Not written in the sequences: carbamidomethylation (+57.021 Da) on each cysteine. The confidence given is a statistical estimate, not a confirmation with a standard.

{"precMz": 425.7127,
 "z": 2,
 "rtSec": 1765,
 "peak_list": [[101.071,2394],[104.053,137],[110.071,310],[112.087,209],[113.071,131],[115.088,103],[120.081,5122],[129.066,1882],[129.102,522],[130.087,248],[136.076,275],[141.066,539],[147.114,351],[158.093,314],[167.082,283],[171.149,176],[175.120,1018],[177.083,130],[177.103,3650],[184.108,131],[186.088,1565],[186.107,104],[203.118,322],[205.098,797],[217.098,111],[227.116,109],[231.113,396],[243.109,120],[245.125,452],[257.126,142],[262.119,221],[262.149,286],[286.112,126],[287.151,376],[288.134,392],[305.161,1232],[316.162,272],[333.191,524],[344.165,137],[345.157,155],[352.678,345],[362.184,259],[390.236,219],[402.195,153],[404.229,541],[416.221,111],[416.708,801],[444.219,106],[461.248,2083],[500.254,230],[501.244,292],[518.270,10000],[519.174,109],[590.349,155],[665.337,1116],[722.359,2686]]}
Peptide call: GAGFGGAASR
Probability: 99%
Formula: C35H55N13O12
Calculated monoisotopic mass: 849.4093 Da
Error: +1.8 ppm
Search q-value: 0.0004
Species: Bombyx mori
Measured neutral mass: 849.411 Da
Fragment annotation:
mz,ion
518.270,y6
120.081,imm. F
177.103,int GF-28
722.359,y8
101.071,a2
461.248,y5
129.066,b2
186.088,b3
665.337,y7
175.120,y1
416.708,parent-18^2
205.098,int GF
404.229,y4
333.191,y3
245.125,y2-17
352.678,y8-18^2
158.093,a3
501.244,y6-17
262.149,y2
316.162,y3-17
500.254,y6-18
262.119,int GFG
112.087,imm. R-17
257.126,int GGAA
444.219,y5-17

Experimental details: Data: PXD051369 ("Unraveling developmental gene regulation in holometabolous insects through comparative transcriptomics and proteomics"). The sample was sourced from Bombyx mori. Conditions of this sample: material: whole animal; time: pupa, day 3 post-pupation; stage: pupa. Protein digestion was performed with trypsin. The instrument was Orbitrap Exploris 480, and the fragmentation method was HCD.